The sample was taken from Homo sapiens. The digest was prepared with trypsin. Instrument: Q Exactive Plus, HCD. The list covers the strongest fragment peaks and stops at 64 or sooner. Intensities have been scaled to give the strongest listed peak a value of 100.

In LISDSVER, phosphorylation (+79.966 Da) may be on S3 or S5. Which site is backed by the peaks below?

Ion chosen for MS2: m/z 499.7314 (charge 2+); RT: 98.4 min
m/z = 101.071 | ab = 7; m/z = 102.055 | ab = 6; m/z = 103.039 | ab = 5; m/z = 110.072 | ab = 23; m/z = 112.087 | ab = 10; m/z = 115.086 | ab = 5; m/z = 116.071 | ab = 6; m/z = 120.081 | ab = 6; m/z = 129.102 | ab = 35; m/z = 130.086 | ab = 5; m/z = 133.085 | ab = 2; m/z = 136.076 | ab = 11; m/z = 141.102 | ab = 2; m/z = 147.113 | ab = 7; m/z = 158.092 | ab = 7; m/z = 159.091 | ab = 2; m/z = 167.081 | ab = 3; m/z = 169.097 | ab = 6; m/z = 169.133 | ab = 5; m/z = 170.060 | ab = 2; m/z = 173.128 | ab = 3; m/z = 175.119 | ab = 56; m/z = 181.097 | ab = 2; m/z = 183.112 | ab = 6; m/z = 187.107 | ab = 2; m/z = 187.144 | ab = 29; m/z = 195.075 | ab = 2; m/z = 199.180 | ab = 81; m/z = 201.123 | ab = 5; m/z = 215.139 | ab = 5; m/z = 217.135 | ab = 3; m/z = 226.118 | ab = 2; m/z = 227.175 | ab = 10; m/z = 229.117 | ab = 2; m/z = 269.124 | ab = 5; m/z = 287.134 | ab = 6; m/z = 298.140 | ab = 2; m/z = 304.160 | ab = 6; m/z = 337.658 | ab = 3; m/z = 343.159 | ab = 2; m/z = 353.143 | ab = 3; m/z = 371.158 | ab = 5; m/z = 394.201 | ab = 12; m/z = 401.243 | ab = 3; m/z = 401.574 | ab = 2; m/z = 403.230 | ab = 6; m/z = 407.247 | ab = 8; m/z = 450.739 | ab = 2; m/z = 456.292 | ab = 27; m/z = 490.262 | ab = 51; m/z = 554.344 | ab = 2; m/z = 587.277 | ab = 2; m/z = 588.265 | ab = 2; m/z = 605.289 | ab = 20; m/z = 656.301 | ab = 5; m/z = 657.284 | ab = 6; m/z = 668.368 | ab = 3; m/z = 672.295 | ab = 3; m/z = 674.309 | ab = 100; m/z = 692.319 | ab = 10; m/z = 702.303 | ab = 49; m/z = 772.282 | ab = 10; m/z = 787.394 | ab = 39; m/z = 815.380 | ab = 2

Site = S3; peptide = LIS[Phospho]DSVER. y4 at 490.262 and y5 at 605.289 will fit S3 but will not fit S5.

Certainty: 99%
Peak assignments: 102.055 imm(E), 112.087 imm(R-NH3), 158.092 y1-NH3, 169.097 int SV-H2O, 175.119 y1, 187.107 int SV, 199.180 a2, 201.123 int VE-CO, 227.175 b2, 229.117 int VE, 287.134 y2-NH3, 304.160 y2, 337.658 y6-H3PO4^2+, 394.201 y7-H3PO4^2+, 403.230 y3, 450.739 precursor-H3PO4^2+, 490.262 y4, 587.277 y5-H2O, 588.265 y5-NH3, 605.289 y5, 674.309 y6-H3PO4, 772.282 y6, 787.394 y7-H3PO4